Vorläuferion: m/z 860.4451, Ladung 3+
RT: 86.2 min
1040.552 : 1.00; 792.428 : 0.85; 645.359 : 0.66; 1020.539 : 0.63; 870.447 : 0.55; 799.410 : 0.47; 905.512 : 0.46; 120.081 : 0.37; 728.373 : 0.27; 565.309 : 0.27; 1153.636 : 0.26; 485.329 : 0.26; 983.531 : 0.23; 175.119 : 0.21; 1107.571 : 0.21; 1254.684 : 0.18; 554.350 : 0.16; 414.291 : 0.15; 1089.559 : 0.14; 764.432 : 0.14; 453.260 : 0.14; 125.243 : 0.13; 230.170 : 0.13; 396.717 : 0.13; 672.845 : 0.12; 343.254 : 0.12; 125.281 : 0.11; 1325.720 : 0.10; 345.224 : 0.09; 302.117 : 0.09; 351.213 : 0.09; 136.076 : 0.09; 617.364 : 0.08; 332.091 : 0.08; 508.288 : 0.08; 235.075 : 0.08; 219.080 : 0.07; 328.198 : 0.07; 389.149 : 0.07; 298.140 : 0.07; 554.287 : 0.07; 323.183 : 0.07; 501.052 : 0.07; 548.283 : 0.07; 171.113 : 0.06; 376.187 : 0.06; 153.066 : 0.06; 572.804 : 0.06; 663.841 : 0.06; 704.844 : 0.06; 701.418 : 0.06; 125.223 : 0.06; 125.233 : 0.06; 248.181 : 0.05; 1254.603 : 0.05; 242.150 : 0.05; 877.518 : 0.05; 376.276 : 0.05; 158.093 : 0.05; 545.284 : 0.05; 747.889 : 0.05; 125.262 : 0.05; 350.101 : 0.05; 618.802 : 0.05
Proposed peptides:
1) [TMT6plex]-LAAC[Carbamidomethyl]FLDSM[Oxidation]ATLGLAAYGYGIR, 0.99
PTMs: a TMT 6/10/11-plex tag on the N-terminus, carbamidomethylation on C4 and oxidation on M9
Molecular formula: C113[13C]4H184N27[15N]O33S2
Bond coverage: 20 of 21
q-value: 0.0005
Residues the ladder does not order: G20-I21
Peak annotations: 120.081 is imm(F) | 136.076 is imm(Y) | 158.093 is y1-NH3 | 171.113 is internal LG | 175.119 is y1 | 219.080 is internal M[Oxidation]A | 230.170 is whole tag | 235.075 is internal SM[Oxidation] | 242.150 is internal GLA | 328.198 is y3-NH3 | 332.091 is internal DSM[Oxidation]-H2O | 343.254 is b1 | 345.224 is y3 | 350.101 is internal DSM[Oxidation] | 376.187 is internal FLD | 414.291 is b2 | 485.329 is b3 | 508.288 is y4 | 548.283 is y5-NH3 | 565.309 is y5 | 617.364 is a4 | 645.359 is b4 | 728.373 is y6 | 764.432 is a5 | 792.428 is b5 | 799.410 is y7 | 870.447 is y8 | 877.518 is a6 | 905.512 is b6 | 983.531 is y9 | 1020.539 is b7 | 1040.552 is y10 | 1089.559 is b8-H2O | 1107.571 is b8 | 1153.636 is y11 | 1254.603 is b9 | 1254.684 is y12 | 1325.720 is y13

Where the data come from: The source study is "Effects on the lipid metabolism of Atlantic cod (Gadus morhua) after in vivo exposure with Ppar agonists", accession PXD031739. The sample is from Gadus morhua. Juvenile male Atlantic cod were injected with the Ppar agonists WY-14,643 or GW501516 at low and high dose, or with solvent control. Liver proteomics with TMT 10-plex labelling was used to study effects on lipid metabolism. Experimental condition: material: liver. Peptides were generated by digestion with trypsin. Acquisition details: instrument Q Exactive, fragmentation HCD.